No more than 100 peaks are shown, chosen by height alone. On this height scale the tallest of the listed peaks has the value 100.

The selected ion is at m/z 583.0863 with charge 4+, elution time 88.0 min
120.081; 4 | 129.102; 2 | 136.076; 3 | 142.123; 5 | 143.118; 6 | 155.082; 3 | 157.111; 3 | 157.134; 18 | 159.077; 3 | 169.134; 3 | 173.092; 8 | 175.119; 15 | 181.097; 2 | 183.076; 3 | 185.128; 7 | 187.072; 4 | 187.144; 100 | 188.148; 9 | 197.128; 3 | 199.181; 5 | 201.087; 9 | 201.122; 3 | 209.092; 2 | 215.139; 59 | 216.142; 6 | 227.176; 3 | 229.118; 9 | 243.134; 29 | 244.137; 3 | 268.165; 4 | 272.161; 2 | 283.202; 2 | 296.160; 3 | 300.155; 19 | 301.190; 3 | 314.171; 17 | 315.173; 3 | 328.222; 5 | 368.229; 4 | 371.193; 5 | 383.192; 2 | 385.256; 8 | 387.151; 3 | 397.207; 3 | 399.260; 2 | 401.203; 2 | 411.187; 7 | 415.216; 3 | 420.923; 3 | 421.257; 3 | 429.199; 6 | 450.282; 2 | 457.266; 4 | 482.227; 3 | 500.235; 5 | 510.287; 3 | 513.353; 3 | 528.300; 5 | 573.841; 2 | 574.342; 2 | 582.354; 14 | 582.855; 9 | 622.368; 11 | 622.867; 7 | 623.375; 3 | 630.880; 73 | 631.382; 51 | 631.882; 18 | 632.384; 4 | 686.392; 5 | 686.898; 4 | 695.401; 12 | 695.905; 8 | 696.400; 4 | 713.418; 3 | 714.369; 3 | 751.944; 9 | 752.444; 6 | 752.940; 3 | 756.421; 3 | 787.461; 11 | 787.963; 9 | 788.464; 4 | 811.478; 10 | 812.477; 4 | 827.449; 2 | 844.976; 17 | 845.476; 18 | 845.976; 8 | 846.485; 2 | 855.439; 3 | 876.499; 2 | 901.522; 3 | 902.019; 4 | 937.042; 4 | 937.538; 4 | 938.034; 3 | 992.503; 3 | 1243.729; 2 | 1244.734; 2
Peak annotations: y1 175.12; y3 385.26; y4 513.35; y7 811.48; y11 2+ 630.88; y11 3+ 420.92; y12 2+ 695.40; y13 2+ 751.94; y14 2+ 787.46; y15 2+ 844.98; y16 2+ 901.52; y17 2+ 937.04; b2 215.14; b3 328.22; b4 457.27; b5 528.30; b8 827.45; y3-NH3 368.23; y10-NH3 2+ 573.84; y11-NH3 1243.73; y11-NH3 2+ 622.37; y12-H2O 2+ 686.39; b2-H2O 197.13; b5-H2O 510.29; a2 187.14; internal AI-CO 157.13; internal DA-CO 159.08; internal EA-CO 173.09; internal EA-H2O 183.08; internal AI 185.13; internal DA 187.07; internal LI-CO 199.18; internal EA 201.09; internal ID-CO 201.12; internal LI 227.18; internal ID 229.12; internal IE 243.13; internal IEA-H2O 296.16; internal AID 300.16; internal IEA 314.17; internal AIDA 371.19; internal EAID 429.20; internal PPVR 450.28; a2 13C 188.15; b2 13C 216.14; internal IE 13C 244.14; internal IEA 13C 315.17; y11 3+ 13C 421.26; y10-NH3 2+ 13C 574.34; y11-NH3 2+ 13C 622.87; y11 2+ 13C 631.38; y11 2+ 13C2 631.88; y11 2+ 13C3 632.38; y12-H2O 2+ 13C 686.90; y12 2+ 13C 695.91; y13 2+ 13C 752.44; y13 2+ 13C2 752.94; y14 2+ 13C 787.96; y14 2+ 13C2 788.46; y7 13C 812.48; y15 2+ 13C 845.48; y15 2+ 13C2 845.98; y15 2+ 13C3 846.49; y16 2+ 13C 902.02; y17 2+ 13C 937.54; y17 2+ 13C2 938.03; y11-NH3 13C 1244.73
Peptide: TLIEAIDAIEPPVRPSNKPLR - 0.75 or TLLEAIDAIEPPVRPSNKPLR - 0.20
The sequence fits with Ile and with Leu.

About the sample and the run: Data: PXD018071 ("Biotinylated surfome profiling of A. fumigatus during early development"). This one is from Aspergillus fumigatus CEA10. Digestion enzyme: trypsin. Instrument | Q Exactive HF.